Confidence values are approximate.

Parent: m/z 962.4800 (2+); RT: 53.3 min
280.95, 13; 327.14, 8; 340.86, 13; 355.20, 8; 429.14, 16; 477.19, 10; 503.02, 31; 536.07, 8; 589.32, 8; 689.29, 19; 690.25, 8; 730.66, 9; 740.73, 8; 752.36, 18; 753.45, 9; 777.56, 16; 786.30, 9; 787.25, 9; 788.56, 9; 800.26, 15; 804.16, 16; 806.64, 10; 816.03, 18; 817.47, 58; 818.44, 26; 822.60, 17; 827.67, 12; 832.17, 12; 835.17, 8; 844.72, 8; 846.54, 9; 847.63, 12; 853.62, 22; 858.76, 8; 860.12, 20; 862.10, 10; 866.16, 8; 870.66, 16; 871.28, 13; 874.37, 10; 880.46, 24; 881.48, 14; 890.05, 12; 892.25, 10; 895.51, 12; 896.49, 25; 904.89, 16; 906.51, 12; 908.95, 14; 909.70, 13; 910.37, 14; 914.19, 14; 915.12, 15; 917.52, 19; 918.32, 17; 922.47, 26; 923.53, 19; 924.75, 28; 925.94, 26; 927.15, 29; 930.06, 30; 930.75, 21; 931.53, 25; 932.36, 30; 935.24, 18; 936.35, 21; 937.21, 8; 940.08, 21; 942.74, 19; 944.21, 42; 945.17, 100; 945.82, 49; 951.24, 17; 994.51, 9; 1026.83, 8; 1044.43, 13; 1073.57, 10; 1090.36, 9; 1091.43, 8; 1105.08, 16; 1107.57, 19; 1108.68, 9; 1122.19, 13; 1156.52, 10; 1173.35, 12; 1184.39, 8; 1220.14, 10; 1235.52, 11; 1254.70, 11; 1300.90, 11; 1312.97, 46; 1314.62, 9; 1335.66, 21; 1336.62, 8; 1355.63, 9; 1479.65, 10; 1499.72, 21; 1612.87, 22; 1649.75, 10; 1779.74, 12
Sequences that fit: {"AIQIM[Dioxidation]YQNLQQDGLEK": 0.90}
PTMs: dioxidation on M5
Elemental formula: C82H134N22O29S
Error: +2.4 ppm
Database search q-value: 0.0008
Fragment matches:
817.47 → y7
927.15 → y15(2+)
818.44 → y7 isotope
880.46 → b7
1335.66 → y11
1107.57 → b9
689.29 → y6
752.36 → b6
870.66 → y14(2+)
881.48 → b7 isotope
1044.43 → y9
806.64 → y13(2+)
753.45 → b6 isotope
1108.68 → b9 isotope
994.51 → b8
1336.62 → y11 isotope
589.32 → b5
690.25 → y6 isotope
740.73 → y12-H2O(2+)

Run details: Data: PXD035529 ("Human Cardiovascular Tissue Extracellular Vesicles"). Recorded for this sample: organism: Homo sapiens; material: carotid artery tissue extracellular vesicles. The digest was prepared with trypsin. Acquired on Orbitrap Fusion Lumos with CID. Expect fragment mass errors of up to 0.5 m/z.